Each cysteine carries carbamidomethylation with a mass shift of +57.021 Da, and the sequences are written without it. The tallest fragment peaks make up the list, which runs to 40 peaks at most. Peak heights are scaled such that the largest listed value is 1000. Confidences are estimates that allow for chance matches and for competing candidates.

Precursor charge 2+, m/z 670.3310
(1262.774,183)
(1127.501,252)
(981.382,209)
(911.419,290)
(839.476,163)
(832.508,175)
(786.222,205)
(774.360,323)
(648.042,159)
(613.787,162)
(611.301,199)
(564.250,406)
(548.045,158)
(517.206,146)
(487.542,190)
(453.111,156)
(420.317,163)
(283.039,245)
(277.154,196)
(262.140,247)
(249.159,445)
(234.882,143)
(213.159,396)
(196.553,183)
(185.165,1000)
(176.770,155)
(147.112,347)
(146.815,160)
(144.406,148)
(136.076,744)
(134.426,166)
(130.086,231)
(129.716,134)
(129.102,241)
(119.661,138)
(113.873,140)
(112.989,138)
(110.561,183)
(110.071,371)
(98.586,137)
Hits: {"IVSEHYTTFDK": 0.99}
Mods: none
Error: +1.4 ppm
Bond coverage: 7 of 10
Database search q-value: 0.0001
Residues the ladder does not order: S3-E4, T7-F9
Assigned peaks: y1 (147.112); y2 (262.140); y5 (611.301); y6 (774.360); y7 (911.419); y9 (1127.501); y9(2+) (564.250); y10(2+) (613.787); b2 (213.159); y1-H2O (129.102); y1-NH3 (130.086); a2 (185.165); int SEHY (517.206); imm. H (110.071); imm. Y (136.076)

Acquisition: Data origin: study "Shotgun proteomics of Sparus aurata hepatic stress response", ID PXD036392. This one is from Sparus aurata. Proteins were subjected to digestion with trypsin. For these measurements the instrument was Q Exactive.